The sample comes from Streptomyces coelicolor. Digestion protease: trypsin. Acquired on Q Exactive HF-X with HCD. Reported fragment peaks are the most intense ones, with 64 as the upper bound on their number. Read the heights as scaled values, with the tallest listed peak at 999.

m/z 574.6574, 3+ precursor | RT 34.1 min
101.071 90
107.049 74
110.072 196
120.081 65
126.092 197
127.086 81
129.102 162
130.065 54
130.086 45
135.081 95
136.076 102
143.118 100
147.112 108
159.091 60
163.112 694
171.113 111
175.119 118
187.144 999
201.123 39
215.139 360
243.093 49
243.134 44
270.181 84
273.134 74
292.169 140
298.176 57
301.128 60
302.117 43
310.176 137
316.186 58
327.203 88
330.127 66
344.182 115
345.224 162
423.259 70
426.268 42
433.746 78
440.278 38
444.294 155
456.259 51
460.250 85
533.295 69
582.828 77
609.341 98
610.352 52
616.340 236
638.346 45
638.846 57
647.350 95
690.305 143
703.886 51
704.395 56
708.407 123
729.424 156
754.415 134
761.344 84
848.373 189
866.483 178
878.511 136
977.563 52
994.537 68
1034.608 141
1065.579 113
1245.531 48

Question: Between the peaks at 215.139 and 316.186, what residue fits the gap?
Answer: Subtraction gives 101.047, which matches the residue mass of threonine (T) (101.048).

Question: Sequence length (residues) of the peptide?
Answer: Length: 16 residues.

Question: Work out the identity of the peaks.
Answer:
y1 +R 175.12
y4 +GLV 444.29
y6 +GD 616.34
y7 +L 729.42
y8 +H 866.48
y8++ 433.75
y9 +Q 994.54
y10 +A 1065.58
y10++ 533.30
y11++ +V 582.83
y12++ +E 647.35
y13++ +L 703.89
y14++ +T 754.42
b2 +TL 215.14
b3 +T 316.19
y12-H2O++ 638.35
b3-H2O 298.18
a2 187.14
internal-VA-CO 143.12
internal-VA 171.11
internal-LE 243.13
internal-GLV 270.18
internal-TLE 344.18
immonium Q 101.07
immonium H 110.07
y12-H2O++ iso1 638.85

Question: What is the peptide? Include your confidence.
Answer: TLTLEVAQHLGDGLVR
Conf.: 99%

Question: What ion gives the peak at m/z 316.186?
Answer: The signal at m/z 316.186 is annotated b3: the first 3 residues (TLT), charge 1+.

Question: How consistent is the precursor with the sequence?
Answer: The calculated m/z equals 574.6563; accordingly, the error equals +1.8 ppm.

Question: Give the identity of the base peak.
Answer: At m/z 187.144: a2, corresponding to the first 2 residues (TL), charge 1+, minus CO.

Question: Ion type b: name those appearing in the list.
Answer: b2 and b3.